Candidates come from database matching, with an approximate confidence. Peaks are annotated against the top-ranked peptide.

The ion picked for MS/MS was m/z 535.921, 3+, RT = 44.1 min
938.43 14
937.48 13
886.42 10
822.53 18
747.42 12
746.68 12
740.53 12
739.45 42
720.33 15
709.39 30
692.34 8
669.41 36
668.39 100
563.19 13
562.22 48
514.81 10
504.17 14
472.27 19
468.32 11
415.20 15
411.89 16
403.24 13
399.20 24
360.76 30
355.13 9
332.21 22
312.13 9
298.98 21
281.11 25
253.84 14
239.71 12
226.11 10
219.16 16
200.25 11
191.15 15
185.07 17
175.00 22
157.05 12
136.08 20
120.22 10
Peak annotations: [(175.00, "y1 +R"), (312.13, "y2 +H"), (399.20, "y3 +S"), (200.25, "y3^2"), (562.22, "y4 +Y"), (709.39, "y5 +F"), (822.53, "y6 +I"), (411.89, "y6^2"), (937.48, "y7 +D"), (468.32, "y11^3"), (415.20, "b4-H2O"), (157.05, "y1-H2O or y2^2"), (692.34, "y5-NH3 or y11-H2O^2"), (120.22, "imm. F"), (136.08, "imm. Y"), (563.19, "y4 13C")]
Putative IDs:
- M(ox)GIDHVDIFYSHR, probability 0.99
Theoretical neutral mass: 1604.7406 Da
Explained intensity: 36%
Bonds covered: 8 of 12
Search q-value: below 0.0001
Protein's organism: Mycolicibacterium smegmatis
Precursor neutral mass: 1604.741 Da

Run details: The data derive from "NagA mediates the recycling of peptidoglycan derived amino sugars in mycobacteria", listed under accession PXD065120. The sample analysed here came from Mycolicibacterium smegmatis. Experimental condition: material: whole cells; medium: Middlebrook 7H9; time: mid-exponential phase (OD600 0.8); genotype: nagA deletion mutant. The protease used was trypsin. MS instrument: Orbitrap Fusion. Fragment masses are of low resolution, good to about 0.5 m/z.